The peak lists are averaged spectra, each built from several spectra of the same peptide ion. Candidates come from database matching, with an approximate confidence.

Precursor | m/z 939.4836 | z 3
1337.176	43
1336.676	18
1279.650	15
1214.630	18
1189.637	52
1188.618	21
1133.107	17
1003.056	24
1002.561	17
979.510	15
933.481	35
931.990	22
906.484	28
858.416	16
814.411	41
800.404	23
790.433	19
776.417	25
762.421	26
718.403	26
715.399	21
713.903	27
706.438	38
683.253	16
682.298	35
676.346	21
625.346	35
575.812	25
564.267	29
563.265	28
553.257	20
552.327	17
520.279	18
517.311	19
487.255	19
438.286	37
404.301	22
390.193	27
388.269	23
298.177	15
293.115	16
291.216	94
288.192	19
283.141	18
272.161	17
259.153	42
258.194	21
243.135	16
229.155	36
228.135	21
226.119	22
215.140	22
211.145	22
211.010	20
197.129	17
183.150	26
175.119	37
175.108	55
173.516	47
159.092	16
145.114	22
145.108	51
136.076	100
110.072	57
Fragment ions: 291.216 = y1 | 438.286 = y2 | 552.327 = y3 | 715.399 = y4 | 979.510 = y6 | 1189.637 = y8 | 1002.561 = y14++ | 1279.650 = y18++ | 259.153 = b1 | 390.193 = b2 | 553.257 = b3 | 682.298 = b4 | 814.411 = b11++ | 933.481 = parent-H2O+++ | 136.076 = Y immonium | 145.108 = whole tag | 1003.056 = y14++ isotope
Top candidate: [iTRAQ4plex]-NMYEMSLEVNK[iTRAQ4plex]PLYTYNFK[iTRAQ4plex] - 99%
PTMs: an iTRAQ 4-plex tag on the N-terminus, an iTRAQ 4-plex tag on K11 and an iTRAQ 4-plex tag on K19 | Elemental formula: C121[13C]9H198N27[15N]3O35S2

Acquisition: Sample source (organism): Plasmodium falciparum. Fragmentation used: HCD.